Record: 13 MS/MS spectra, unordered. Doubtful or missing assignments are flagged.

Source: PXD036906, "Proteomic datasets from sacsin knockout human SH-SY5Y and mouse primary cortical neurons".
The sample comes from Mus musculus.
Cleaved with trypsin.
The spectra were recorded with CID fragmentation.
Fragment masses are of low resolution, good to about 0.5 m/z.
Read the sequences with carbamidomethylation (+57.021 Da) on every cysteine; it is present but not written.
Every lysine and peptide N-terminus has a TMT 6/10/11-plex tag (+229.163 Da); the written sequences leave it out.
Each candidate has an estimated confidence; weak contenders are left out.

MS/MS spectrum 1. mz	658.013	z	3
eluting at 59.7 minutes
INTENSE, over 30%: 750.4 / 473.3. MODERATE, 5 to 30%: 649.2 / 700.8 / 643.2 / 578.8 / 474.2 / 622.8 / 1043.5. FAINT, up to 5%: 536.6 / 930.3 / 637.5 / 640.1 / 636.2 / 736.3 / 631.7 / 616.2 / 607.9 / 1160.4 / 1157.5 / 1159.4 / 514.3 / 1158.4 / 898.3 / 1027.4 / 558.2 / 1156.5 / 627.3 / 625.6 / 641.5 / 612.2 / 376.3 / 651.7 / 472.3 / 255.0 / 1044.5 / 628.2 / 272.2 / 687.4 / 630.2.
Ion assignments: nothing assigned
ID: unidentified

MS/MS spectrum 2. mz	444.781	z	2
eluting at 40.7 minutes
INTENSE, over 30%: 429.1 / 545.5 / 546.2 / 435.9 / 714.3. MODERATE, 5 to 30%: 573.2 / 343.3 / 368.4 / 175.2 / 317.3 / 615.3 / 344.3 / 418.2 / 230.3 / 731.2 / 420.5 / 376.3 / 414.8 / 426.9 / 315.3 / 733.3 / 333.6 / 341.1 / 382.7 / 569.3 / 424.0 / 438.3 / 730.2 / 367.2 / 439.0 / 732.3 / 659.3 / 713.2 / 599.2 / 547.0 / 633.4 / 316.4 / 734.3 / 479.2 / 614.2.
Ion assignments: nothing assigned
ID: no reliable match

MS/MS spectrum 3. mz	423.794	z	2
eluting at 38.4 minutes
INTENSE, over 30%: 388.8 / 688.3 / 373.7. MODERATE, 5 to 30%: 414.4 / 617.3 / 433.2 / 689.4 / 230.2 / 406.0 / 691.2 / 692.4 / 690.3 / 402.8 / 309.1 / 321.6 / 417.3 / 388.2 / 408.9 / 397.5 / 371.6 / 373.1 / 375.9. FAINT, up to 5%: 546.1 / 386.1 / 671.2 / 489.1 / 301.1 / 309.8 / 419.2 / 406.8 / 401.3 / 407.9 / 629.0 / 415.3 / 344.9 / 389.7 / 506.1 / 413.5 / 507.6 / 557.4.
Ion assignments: nothing assigned
ID: unknown

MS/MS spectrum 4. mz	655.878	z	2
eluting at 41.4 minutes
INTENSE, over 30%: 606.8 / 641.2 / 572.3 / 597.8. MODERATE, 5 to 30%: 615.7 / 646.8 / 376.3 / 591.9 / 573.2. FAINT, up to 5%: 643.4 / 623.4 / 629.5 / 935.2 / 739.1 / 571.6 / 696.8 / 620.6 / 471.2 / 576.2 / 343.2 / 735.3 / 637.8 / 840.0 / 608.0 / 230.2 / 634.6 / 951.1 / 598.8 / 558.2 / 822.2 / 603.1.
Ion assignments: 376.3 y1 +K, 572.3 y3 +PV, 471.2 b2 +IQ, 739.1 b4 +ST[Phospho], 935.2 b6 +PV, 641.2 b4-98, 606.8 parent-98(2+), 646.8 parent-18(2+), 573.2 y3 M+1
ID: IQST[Phospho]PVK (confidence 45%); alternatively another sequence or form (confidence 55%)

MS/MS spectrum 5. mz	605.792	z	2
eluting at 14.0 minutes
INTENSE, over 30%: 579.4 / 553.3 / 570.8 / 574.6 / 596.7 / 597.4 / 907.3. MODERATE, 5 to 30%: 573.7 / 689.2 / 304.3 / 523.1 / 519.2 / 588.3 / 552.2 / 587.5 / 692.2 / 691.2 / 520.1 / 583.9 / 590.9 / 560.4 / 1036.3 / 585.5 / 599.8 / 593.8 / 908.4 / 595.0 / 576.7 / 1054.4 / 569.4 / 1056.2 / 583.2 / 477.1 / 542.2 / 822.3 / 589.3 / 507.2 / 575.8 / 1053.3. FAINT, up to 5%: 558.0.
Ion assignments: nothing assigned
ID: no confident match

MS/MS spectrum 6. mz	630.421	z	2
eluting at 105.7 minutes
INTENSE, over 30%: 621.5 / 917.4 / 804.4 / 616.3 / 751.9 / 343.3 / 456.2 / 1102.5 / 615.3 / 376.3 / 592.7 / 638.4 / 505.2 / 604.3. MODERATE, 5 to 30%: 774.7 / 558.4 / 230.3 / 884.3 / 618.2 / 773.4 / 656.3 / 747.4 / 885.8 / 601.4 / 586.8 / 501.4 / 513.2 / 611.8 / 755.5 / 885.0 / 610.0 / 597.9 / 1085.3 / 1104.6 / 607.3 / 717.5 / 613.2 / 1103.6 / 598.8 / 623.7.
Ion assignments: 376.3 y1 +K, 505.2 y2 +E, 604.3 y3 +V, 717.5 y4 +L, 804.4 y5 +S, 917.4 y6 +L, 343.3 b1 +L, 456.2 b2 +L, 656.3 b4 +SL, 755.5 b5 +V, 884.3 b6 +E, 638.4 b4-18, 621.5 parent-18(2+)
ID: LLSLVEK (confidence 90%)
Formula: C53[13C]8H108N10[15N]2O15

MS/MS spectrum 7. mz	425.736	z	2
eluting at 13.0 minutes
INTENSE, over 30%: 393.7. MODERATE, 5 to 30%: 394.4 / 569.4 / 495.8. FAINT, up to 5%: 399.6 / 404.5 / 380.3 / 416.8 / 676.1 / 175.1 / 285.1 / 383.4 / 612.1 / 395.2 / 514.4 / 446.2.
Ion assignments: nothing assigned
ID: not identified

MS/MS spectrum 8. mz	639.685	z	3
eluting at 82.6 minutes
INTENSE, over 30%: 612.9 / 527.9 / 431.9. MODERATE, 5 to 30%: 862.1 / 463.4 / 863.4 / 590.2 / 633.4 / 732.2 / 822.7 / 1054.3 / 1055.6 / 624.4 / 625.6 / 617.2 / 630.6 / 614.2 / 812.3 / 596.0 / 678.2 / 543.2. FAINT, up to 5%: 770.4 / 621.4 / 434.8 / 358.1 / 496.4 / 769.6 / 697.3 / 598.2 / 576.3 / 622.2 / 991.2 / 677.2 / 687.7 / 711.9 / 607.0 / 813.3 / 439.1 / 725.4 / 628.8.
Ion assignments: 863.4 y5, 812.3 b5, 463.4 b6(2+) +L, 1054.3 b7 +E, 527.9 b7(2+), 617.2 b4-98, 697.3 b4-18, 813.3 b5 M+1
ID: FGS[Phospho]NPLEFLRAK (confidence 35%); alternatively another sequence or form (confidence 65%)

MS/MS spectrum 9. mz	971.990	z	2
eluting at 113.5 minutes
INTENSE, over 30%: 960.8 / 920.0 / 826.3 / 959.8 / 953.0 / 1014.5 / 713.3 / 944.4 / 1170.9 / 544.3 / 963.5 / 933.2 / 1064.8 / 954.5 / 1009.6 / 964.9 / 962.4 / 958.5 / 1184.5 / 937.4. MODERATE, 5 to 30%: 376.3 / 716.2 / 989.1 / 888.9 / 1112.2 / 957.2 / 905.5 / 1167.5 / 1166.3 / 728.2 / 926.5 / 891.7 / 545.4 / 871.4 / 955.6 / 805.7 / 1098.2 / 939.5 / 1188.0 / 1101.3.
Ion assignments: nothing assigned
ID: unknown

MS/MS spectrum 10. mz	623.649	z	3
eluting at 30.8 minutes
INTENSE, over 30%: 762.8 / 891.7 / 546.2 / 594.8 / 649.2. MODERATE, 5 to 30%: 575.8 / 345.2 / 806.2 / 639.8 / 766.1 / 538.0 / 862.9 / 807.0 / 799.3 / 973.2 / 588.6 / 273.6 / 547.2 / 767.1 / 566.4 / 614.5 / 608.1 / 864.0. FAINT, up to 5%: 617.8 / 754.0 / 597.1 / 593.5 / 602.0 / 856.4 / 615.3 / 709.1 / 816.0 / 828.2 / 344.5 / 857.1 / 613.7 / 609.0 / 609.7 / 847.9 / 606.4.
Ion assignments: 762.8 y14(2+), 345.2 b1 +D, 828.2 b6, 799.3 b13(2+), 847.9 b14(2+) +P, 606.4 y6-18, 754.0 y14-18(2+), 617.8 parent-18(3+)
ID: DPPSMACTRPPSAPR (confidence 35%); alternatively another sequence or form (confidence 65%)

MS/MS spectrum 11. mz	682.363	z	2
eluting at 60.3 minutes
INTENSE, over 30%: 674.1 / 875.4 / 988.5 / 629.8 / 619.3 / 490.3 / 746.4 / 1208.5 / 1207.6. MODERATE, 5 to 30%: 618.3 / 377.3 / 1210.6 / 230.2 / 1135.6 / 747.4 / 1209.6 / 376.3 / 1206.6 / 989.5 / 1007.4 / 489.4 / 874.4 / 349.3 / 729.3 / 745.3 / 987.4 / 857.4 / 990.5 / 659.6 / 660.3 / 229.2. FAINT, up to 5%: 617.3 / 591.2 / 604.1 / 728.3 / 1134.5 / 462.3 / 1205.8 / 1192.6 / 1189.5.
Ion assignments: nothing assigned
ID: unidentified

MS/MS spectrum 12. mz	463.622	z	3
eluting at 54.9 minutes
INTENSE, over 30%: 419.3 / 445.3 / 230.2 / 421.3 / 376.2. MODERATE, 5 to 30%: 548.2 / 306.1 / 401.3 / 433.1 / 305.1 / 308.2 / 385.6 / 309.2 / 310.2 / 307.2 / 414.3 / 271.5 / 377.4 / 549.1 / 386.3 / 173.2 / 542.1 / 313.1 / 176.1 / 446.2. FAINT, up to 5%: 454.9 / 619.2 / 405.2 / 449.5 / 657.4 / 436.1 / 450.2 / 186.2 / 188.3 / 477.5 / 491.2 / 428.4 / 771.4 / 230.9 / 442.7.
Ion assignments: nothing assigned
ID: unidentified

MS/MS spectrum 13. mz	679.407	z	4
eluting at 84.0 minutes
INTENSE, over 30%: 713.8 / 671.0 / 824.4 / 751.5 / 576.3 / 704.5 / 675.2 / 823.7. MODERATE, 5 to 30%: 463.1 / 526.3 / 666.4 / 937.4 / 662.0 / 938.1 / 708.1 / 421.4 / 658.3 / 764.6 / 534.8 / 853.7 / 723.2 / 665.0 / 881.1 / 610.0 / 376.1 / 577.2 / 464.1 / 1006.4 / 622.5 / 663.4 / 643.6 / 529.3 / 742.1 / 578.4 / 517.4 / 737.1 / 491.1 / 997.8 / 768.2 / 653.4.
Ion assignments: 376.1 y1 +K, 463.1 y2 +S, 576.3 y3 +I, 704.5 y4 +Q, 421.4 y5(2+) +H, 534.8 y7(2+) +LN, 853.7 y13(2+), 610.0 b10(2+), 666.4 b11(2+) +L, 723.2 b12(2+) +L, 823.7 b14(2+) +SD, 1006.4 b17(2+) +LNH, 671.0 b17(3+), 751.5 b19(3+) +QI, 653.4 y15-18(3+), 713.8 b18(3+) or b12-18(2+), 937.4 b16(2+) or y6-18, 464.1 y2 M+1, 577.2 y3 M+1
ID: QGGLGPIRIPLLSDLNHQISK (confidence 95%)
Formula: C116[13C]8H210N32[15N]2O33